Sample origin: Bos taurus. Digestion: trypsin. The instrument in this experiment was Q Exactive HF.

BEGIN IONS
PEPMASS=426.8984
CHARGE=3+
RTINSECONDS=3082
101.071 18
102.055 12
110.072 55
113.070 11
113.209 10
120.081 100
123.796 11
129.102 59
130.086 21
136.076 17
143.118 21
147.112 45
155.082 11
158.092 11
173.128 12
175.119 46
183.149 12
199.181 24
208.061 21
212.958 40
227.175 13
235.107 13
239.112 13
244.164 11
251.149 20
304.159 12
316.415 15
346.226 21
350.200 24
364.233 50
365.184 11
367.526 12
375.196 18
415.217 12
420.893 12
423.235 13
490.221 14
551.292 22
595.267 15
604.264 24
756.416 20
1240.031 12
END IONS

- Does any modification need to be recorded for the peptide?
  No, none to report.

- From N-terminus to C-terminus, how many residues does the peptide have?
  It has 11 residues.

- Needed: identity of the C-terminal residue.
  Arginine [R].

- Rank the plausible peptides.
  HILPLTNDAER
Probability correct: 0.99

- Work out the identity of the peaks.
  * 102.055 = E immonium
* 110.072 = H immonium
* 158.092 = y1-NH3
* 175.119 = y1
* 251.149 = b2
* 304.159 = y2
* 346.226 = b3-H2O
* 364.233 = b3
* 375.196 = y3
* 420.893 = precursor-H2O+++
* 490.221 = y4
* 604.264 = y5

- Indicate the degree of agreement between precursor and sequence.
  Since the calculated m/z is 426.8982, the error works out to +0.4 ppm.